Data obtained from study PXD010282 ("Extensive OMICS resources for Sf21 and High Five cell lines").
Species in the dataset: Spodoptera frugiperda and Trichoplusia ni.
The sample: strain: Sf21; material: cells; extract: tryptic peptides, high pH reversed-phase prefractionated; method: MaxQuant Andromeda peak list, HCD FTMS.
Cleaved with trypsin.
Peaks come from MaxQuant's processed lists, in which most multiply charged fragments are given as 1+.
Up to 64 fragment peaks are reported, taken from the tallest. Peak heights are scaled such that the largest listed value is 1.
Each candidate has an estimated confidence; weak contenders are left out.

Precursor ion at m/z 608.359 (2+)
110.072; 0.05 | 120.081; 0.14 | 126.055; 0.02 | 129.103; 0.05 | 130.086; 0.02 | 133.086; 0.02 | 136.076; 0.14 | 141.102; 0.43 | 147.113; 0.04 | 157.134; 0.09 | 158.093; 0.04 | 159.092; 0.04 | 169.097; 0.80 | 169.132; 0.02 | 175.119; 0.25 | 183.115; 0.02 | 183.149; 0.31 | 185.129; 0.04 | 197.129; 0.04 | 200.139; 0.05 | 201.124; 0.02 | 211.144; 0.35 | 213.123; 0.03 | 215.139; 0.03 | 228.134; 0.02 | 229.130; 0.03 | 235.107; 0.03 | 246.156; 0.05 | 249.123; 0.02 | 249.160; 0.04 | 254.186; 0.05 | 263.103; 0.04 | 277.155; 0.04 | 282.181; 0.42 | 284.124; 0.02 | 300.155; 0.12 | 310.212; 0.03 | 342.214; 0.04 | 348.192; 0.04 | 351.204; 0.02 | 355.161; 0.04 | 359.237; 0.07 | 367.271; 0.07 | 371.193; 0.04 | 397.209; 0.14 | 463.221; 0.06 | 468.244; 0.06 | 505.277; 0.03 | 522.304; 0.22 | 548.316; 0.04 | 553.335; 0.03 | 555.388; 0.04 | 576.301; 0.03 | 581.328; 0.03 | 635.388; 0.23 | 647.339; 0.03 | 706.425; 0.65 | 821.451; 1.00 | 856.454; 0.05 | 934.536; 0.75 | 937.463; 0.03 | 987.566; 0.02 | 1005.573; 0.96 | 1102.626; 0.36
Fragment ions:
* 175.12 = y1 +R
* 246.16 = y2 +A
* 359.24 = y3 +L
* 522.30 = y4 +Y
* 635.39 = y5 +L
* 706.43 = y6 +A
* 821.45 = y7 +D
* 934.54 = y8 +I
* 1005.57 = y9 +A
* 1102.63 = y10 +P
* 211.14 = b2 +LP
* 282.18 = b3 +A
* 581.33 = b6 +IDA
* 158.09 = y1-NH3
* 229.13 = y2-NH3
* 342.21 = y3-NH3
* 505.28 = y4-NH3
* 987.57 = y9-H2O
* 183.15 = a2
* 254.19 = a3
* 553.34 = a6
* 141.10 = internal-PA-CO
* 157.13 = internal-AI-CO
* 169.10 = internal-PA
* 185.13 = internal-AI
* 249.16 = internal-LY-CO
* 277.16 = internal-LY
* 300.16 = internal-AID
* 348.19 = internal-ALY
* 371.19 = internal-AIDA
* 397.21 = internal-PAID
* 463.22 = internal-DALY
* 468.24 = internal-PAIDA
* 136.08 = Y immonium
Candidate sequences: {"LPAIDALYLAR": "99%"}
Mods: none | Calculated mass: 1214.7023 Da